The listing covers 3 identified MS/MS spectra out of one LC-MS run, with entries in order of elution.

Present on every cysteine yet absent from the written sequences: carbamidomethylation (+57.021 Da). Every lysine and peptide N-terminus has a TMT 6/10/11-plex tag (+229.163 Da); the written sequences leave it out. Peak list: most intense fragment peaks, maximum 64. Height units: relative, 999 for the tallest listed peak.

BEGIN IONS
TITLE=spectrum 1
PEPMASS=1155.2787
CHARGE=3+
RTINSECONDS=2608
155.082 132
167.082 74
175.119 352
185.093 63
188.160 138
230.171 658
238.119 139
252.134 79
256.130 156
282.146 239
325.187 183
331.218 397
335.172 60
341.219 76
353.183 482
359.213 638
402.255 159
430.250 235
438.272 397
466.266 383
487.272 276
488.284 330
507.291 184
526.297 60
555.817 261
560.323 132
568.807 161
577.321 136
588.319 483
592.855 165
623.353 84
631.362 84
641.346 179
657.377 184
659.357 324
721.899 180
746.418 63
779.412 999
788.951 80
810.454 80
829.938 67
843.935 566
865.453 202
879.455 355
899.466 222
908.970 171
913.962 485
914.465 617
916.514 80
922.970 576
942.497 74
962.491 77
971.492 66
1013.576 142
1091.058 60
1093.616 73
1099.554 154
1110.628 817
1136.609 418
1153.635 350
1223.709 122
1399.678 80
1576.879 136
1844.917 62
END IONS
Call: EAGTAPAKEEDEASPPSALPPGLGSRALER isolated at M+2
Match probability: 0.90
Runners-up: none close
Annotated peaks: {"y1": 175.119, "y4": 488.284, "b1": 359.213, "b2": 430.250, "b3": 487.272, "b4": 588.319, "b5": 659.357, "b8++": 592.855, "b9++": 657.377, "b10++": 721.899, "b11++": 779.412, "b12++": 843.935, "b13++": 879.455, "b14": 1844.917, "b14++": 922.970, "b15++": 971.492, "b5-H2O": 641.346, "b14-H2O++": 913.962, "b15-H2O++": 962.491, "a1": 331.218, "a2": 402.255, "a4": 560.323, "a5": 631.362, "int. PG": 155.082, "int. SP-H2O": 167.082, "int. SP": 185.093, "int. ASP-H2O": 238.119, "int. PPG": 252.134, "int. ASP": 256.130, "int. SPP": 282.146, "int. PGLG": 325.187, "int. ASPP": 353.183, "int. PPSAL": 466.266, "int. PAKEED": 899.466, "tag ion": 230.171, "b14-H2O++ 13C": 914.465}

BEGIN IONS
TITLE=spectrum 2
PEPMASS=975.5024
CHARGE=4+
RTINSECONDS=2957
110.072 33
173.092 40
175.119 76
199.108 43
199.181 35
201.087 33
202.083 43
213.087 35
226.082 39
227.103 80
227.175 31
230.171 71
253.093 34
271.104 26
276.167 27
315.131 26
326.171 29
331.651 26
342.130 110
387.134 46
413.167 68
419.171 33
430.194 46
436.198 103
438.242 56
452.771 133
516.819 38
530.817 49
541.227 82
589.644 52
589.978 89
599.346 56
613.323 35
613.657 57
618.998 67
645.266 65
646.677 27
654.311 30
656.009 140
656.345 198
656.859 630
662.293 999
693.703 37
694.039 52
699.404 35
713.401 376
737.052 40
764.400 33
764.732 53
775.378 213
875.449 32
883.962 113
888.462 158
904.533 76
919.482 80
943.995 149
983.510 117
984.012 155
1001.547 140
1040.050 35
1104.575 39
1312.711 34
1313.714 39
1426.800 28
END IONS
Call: AMKDGVHDIPEDAQLETAENSSVIIIPECTR isolated at M+2
Match probability: 0.95
Runners-up: none close
Annotated peaks: {"y1": 175.119, "y2": 276.167, "y3": 436.198, "y5": 662.293, "y5++": 331.651, "y6": 775.378, "y7": 888.462, "y8": 1001.547, "b4": 904.533, "b4++": 452.771, "b6++": 530.817, "b7++": 599.346, "b8": 1312.711, "b8++": 656.859, "b8+++": 438.242, "b9++": 713.401, "b12++": 883.962, "b12+++": 589.644, "b13++": 919.482, "b13+++": 613.323, "b14++": 983.510, "b14+++": 656.009, "b15++": 1040.050, "b15+++": 693.703, "b16++": 1104.575, "y3-NH3": 419.171, "y5-NH3": 645.266, "b12-NH3++": 875.449, "int. TA": 173.092, "int. PE-CO": 199.108, "int. II-CO": 199.181, "int. AE": 201.087, "int. NS": 202.083, "int. PE": 227.103, "int. II": 227.175, "int. HD": 253.093, "int. DAQ": 315.131, "int. DIP": 326.171, "int. PED": 342.130, "int. PEC": 387.134, "int. PEDA": 413.167, "int. PEDAQ": 541.227, "int. PEDAQL": 654.311, "H immonium": 110.072, "tag ion": 230.171, "b12+++ 13C": 589.978, "b13+++ 13C": 613.657, "b14+++ 13C": 656.345, "b15+++ 13C": 694.039, "b14++ 13C": 984.012, "b8 13C": 1313.714}

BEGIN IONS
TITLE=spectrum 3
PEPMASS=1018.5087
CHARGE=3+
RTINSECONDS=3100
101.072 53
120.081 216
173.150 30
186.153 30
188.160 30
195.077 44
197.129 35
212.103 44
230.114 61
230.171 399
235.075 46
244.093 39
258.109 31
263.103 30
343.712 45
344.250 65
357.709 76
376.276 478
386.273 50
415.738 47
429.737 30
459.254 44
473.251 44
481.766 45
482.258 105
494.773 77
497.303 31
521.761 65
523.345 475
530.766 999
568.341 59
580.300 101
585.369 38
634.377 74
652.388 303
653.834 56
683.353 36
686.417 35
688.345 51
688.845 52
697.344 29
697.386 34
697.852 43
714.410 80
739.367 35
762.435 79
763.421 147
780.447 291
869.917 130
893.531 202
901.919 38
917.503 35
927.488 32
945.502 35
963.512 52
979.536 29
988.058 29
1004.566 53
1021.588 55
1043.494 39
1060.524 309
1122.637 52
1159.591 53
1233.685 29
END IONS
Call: RAGAEGSSN[Deamidated]VFSM[Oxidation]FDQTQIQEFK isolated at M+1
Match probability: 0.90
Runners-up: none close
Annotated peaks: {"y1": 376.276, "y2": 523.345, "y3": 652.388, "y4": 780.447, "y5": 893.531, "y6": 1021.588, "y7": 1122.637, "b1": 386.273, "b4": 585.369, "b5": 714.410, "b5++": 357.709, "b7++": 429.737, "b8": 945.502, "b8++": 473.251, "b9": 1060.524, "b9++": 530.766, "b10": 1159.591, "b10++": 580.300, "b11++": 653.834, "b12++": 697.344, "b15++": 901.919, "y3-H2O": 634.377, "y4-H2O": 762.435, "y4-NH3": 763.421, "y6-NH3": 1004.566, "b3-NH3": 497.303, "b4-NH3": 568.341, "b5-NH3": 697.386, "b8-H2O": 927.488, "b9-NH3": 1043.494, "b9-H2O++": 521.761, "b12-H2O++": 688.345, "a5": 686.417, "a8": 917.503, "int. QT-H2O": 212.103, "int. QT": 230.114, "int. SM[Oxidation]": 235.075, "int. DQ": 244.093, "int. QE": 258.109, "int. FD": 263.103, "Q immonium": 101.072, "F immonium": 120.081, "tag ion": 230.171, "b12-H2O++ 13C": 688.845, "b12++ 13C": 697.852}

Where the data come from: Sample organism: Mus musculus. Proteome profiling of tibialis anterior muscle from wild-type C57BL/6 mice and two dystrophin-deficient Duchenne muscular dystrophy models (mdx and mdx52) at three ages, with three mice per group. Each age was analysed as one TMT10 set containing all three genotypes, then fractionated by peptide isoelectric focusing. Recorded for this sample: strain: C57BL/6 background; material: tibialis anterior muscle; health: mixed: healthy and Duchenne muscular dystrophy models; time: 80 weeks of age; multiplexed genotypes: wild type, mdx, mdx52 (3 mice each); fraction: IEF fraction 28. Protease used: trypsin. Note that the data were acquired on Q Exactive with HCD fragmentation.